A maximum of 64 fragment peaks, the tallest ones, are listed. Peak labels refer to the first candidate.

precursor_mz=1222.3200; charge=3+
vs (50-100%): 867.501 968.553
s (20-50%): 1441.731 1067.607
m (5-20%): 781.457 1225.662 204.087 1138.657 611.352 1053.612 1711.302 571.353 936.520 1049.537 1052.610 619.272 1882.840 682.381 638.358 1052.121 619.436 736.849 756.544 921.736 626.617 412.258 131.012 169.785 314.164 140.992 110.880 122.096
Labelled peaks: 412.26 internal QAVL | 571.35 y5 | 611.35 b6 | 682.38 b7 | 781.46 b8 | 867.50 y8 | 936.52 b10-17 | 968.55 y9 | 1052.61 b11 | 1053.61 b11 isotope | 1138.66 y11
Peptide candidates:
#1 AQAVLQAVTAVQTAN[Deamidated]TPLSGTTVSESAVTPAQSPVLR (confidence 0.55)
#2 AQAVLQAVTAVQ[Deamidated]TANTPLSGTTVSESAVTPAQSPVLR (confidence 0.25)
#3 AQAVLQAVTAVQTANTPLSGTTVSESAVTPAQSPVLR via the M+1 peak (confidence 0.05)
From protein: Polypyrimidine tract-binding protein 2 (PTBP2, Q9UKA9)
Taxon: Homo sapiens

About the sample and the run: The sample material stems from Homo sapiens. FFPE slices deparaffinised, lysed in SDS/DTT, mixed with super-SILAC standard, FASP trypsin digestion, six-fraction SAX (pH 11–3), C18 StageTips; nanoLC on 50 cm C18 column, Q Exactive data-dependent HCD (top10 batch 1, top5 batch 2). Conditions of this sample: material: formalin-fixed paraffin-embedded tumor tissue; clinical group: diffuse large B-cell lymphoma; mixed: patient tumor and super-SILAC cell line standard; extract: tryptic peptides, strong anion exchange fractionation. Protease: trypsin. The method of fragmentation was HCD.